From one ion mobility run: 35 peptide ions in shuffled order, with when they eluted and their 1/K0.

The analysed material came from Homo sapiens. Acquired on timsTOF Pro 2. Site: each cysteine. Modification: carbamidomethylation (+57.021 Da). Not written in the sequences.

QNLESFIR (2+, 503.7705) RT 58.4 min; 1/K0 = 0.884
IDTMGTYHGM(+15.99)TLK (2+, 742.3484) RT 41.4 min; 1/K0 = 1.097
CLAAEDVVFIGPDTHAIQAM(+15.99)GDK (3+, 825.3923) RT 74.3 min; 1/K0 = 0.978
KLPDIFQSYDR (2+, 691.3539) RT 56.3 min; 1/K0 = 1.002
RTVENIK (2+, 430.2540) RT 38.4 min; 1/K0 = 0.844
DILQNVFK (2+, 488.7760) RT 74.4 min; 1/K0 = 0.855
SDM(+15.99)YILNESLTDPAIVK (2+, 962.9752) RT 78.5 min; 1/K0 = 1.173
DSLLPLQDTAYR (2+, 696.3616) RT 72.0 min; 1/K0 = 1.017
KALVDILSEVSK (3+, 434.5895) RT 71.4 min; 1/K0 = 0.786
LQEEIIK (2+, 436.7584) RT 42.6 min; 1/K0 = 0.847
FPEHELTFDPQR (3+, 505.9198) RT 57.0 min; 1/K0 = 0.818
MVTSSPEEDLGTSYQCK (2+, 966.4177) RT 53.6 min; 1/K0 = 1.180
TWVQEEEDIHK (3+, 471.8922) RT 43.2 min; 1/K0 = 0.781
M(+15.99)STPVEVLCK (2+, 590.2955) RT 50.1 min; 1/K0 = 0.936
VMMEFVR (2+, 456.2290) RT 57.7 min; 1/K0 = 0.838
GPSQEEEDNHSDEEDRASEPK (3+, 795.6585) RT 21.9 min; 1/K0 = 0.983
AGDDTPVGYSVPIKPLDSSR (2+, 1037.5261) RT 65.1 min; 1/K0 = 1.194
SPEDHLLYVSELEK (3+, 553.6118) RT 66.2 min; 1/K0 = 0.830
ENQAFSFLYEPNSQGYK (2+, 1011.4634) RT 76.7 min; 1/K0 = 1.170
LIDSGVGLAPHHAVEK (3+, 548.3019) RT 41.4 min; 1/K0 = 0.851
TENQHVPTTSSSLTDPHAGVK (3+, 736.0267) RT 38.0 min; 1/K0 = 1.008
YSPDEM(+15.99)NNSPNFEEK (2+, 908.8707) RT 41.8 min; 1/K0 = 1.115
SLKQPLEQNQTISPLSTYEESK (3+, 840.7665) RT 62.2 min; 1/K0 = 0.989
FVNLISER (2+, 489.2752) RT 58.2 min; 1/K0 = 0.870
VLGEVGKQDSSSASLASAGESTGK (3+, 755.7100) RT 45.7 min; 1/K0 = 1.086
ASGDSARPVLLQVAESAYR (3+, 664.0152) RT 71.9 min; 1/K0 = 0.900
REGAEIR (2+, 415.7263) RT 54.9 min; 1/K0 = 0.801
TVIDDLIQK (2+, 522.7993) RT 65.3 min; 1/K0 = 0.879
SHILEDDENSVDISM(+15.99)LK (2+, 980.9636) RT 60.7 min; 1/K0 = 1.166
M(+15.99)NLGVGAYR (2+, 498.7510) RT 41.0 min; 1/K0 = 0.865
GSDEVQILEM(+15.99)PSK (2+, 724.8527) RT 54.7 min; 1/K0 = 1.007
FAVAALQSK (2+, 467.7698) RT 51.2 min; 1/K0 = 0.837
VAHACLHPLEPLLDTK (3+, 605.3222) RT 58.6 min; 1/K0 = 0.948
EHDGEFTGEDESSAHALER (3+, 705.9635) RT 39.2 min; 1/K0 = 0.960
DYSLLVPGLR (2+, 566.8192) RT 80.7 min; 1/K0 = 0.894